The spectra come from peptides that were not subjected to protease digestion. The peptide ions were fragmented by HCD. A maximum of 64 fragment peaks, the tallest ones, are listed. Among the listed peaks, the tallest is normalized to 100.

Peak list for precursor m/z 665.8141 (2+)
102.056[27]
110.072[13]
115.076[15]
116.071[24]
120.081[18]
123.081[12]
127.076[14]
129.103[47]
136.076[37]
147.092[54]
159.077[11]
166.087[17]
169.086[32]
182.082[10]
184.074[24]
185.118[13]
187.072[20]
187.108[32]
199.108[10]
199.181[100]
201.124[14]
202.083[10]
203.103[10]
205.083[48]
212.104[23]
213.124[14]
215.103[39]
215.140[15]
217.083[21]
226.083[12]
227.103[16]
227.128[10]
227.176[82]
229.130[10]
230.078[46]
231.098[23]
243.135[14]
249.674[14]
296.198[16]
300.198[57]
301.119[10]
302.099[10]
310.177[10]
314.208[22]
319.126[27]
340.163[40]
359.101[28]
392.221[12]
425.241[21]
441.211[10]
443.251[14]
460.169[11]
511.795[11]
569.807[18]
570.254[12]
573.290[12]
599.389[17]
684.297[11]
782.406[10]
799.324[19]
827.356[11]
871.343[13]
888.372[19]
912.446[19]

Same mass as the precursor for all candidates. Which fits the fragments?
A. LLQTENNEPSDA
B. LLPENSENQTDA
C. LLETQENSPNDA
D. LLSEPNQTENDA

Select D (LLSEPNQTENDA). Matched b and y ions per candidate: 2 for A, 2 for B, 3 for C and 7 for D.

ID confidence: almost certain
Interpreted peaks: 199.181 a2; 227.176 b2; 205.083 y2; 340.163 internal PNQ; 319.126 y3; 102.056 E immonium; 314.208 b3; 425.241 b4-H2O; 187.072 y2-H2O; 888.372 y8; 296.198 b3-H2O; 443.251 b4; 871.343 y8-NH3; 570.254 internal PNQTE; 684.297 internal PNQTEN; 460.169 internal TEND; 782.406 b7; 301.119 y3-H2O; 441.211 internal PNQT; 302.099 y3-NH3